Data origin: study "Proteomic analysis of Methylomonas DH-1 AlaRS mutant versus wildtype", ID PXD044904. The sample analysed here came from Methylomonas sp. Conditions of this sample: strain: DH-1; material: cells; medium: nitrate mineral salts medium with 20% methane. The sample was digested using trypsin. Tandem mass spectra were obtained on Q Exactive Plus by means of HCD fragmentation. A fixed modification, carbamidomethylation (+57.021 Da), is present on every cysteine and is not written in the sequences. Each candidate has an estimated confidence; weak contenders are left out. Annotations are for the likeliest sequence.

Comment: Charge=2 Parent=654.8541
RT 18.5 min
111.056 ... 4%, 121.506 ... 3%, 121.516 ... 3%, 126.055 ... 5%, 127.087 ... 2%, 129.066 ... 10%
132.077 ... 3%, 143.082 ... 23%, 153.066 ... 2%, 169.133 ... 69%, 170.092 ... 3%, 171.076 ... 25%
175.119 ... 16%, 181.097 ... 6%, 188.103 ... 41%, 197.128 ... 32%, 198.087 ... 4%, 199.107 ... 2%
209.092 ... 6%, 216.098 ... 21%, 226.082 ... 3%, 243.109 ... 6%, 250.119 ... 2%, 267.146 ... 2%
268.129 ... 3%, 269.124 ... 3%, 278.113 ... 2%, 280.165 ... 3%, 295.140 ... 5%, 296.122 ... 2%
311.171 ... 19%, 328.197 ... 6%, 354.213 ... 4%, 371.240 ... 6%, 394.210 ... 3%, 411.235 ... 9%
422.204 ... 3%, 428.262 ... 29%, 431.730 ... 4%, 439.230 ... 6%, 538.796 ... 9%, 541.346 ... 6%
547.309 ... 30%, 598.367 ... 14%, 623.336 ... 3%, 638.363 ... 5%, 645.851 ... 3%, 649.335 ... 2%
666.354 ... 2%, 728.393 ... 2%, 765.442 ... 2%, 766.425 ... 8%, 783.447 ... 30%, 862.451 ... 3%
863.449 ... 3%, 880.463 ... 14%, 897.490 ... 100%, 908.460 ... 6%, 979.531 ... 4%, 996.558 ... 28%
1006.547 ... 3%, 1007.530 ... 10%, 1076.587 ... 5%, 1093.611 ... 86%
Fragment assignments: y1 = 175.119 | y3 = 371.240 | y4 = 428.262 | y5 = 541.346 | y6 = 598.367 | y7++ = 328.197 | y8 = 783.447 | y9 = 897.490 | y10 = 996.558 | y11 = 1093.611 | y11++ = 547.309 | b2 = 216.098 | y3-NH3 = 354.213 | y4-NH3 = 411.235 | y7-NH3 = 638.363 | y8-NH3 = 766.425 | y9-NH3 = 880.463 | y10-NH3 = 979.531 | y11-NH3 = 1076.587 | y11-NH3++ = 538.796 | b2-H2O = 198.087 | b3-H2O = 295.140 | b3-NH3 = 296.122 | b4-H2O = 394.210 | a2 = 188.103 | precursor-H2O++ = 645.851 | internal PV-CO = 169.133 | internal TP-H2O = 181.097 | internal PV = 197.128 | internal TP = 199.107 | internal NQ = 243.109 | internal PVN = 311.171 | internal PVNQ = 439.230
Candidate sequences:
#1 NTPVNQGGIGPVR - 99%
Calculated monoisotopic mass: 1307.6946 Da | Precursor mass error: -0.7 ppm | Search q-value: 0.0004 | Neutral mass: 1307.694 Da | Stretches of unproven order: N1-T2, P11-V12